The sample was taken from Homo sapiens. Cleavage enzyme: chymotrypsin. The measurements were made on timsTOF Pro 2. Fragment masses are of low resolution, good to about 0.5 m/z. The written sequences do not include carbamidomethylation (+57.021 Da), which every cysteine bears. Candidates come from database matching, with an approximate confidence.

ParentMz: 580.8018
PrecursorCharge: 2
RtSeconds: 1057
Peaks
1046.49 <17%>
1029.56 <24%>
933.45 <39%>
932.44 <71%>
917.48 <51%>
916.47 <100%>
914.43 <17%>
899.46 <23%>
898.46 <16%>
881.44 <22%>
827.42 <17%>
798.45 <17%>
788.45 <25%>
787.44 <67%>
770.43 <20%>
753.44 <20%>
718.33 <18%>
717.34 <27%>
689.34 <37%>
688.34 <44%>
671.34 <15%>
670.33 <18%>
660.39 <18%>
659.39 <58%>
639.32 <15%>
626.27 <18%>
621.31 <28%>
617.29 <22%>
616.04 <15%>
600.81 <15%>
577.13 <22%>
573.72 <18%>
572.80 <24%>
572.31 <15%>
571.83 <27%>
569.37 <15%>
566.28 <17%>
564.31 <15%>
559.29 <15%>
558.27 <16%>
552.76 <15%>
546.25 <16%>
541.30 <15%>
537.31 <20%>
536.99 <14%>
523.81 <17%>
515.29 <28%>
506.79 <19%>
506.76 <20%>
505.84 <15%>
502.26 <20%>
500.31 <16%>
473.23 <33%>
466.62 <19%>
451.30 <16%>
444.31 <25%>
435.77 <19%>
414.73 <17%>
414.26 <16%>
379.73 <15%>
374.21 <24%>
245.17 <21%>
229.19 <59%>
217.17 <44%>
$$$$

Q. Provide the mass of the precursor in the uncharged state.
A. Result 1159.589 Da; calc: (m/z − 1.00728) × 2.

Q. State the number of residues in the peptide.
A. 10 amino acid residues.

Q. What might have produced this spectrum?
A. MIEQNTKSPL
Confidence: 99%

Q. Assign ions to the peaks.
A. 217.17 is a2; 229.19 is y2; 245.17 is b2; 374.21 is b3; 444.31 is y4; 502.26 is b4; 515.29 is y9++ or b9++; 571.83 is precursor-H2O++; 659.39 is y6; 660.39 is y6 M+1; 717.34 is b6; 770.43 is y7-NH3; 787.44 is y7; 788.45 is y7 M+1; 827.42 is b7-H2O; 898.46 is y8-H2O; 899.46 is y8-NH3; 914.43 is b8-H2O; 916.47 is y8; 917.48 is y8 M+1; 932.44 is b8; 933.45 is b8 M+1; 1029.56 is y9 or b9

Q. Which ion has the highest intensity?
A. The ion y8 accounts for m/z 916.47: the last 8 residues (EQNTKSPL), charge 1+.

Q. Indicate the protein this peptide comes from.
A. Alpha-1-antitrypsin (SERPINA1, P01009), residues 398 to 407.

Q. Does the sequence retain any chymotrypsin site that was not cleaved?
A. No missed cleavages.